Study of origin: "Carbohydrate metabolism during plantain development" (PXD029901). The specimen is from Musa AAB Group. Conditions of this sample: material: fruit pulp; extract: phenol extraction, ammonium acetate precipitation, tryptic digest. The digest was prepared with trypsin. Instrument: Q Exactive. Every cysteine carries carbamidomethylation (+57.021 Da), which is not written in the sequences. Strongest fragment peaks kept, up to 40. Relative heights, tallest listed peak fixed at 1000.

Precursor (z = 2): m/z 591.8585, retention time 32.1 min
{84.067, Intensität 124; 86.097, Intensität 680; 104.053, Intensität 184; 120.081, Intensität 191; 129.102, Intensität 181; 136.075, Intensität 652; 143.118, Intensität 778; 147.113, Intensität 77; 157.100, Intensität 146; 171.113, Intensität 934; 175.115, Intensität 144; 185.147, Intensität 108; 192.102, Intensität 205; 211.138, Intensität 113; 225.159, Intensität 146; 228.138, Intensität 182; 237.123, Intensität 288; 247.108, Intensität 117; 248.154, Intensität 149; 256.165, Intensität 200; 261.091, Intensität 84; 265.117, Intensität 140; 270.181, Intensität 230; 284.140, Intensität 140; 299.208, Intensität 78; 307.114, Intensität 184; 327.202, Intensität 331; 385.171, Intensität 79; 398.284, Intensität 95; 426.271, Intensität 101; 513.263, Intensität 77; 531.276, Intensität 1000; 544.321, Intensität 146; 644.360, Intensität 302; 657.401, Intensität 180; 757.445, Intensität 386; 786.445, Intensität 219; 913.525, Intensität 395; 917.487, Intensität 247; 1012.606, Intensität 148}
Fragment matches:
147.113	y1 +K
531.276	y5
644.360	y6 +L
757.445	y7 +I
1012.606	y10 +VGV
171.113	b2 +AV
270.181	b3 +V
327.202	b4 +G
426.271	b5 +V
129.102	y1-H2O
513.263	y5-H2O
143.118	a2
299.208	a4
256.165	internal VVG
385.171	internal PGET
86.097	imm L/I
Sequences that fit:
- AVVGVILPGETK (confident)
Mass error: +0.4 ppm | Share of listed intensity explained: 55% | Backbone bonds with an ion: 7 of 11 | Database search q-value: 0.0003 | Precursor neutral mass: 1181.702 Da | Order not fixed by the main ion series: A1-V2, P8-T11
Probably co-isolated: YTMEINALAR/2 at m/z 591.30, with b2 265.117, y5 544.321, y6 657.401, y7 786.445, y8 917.487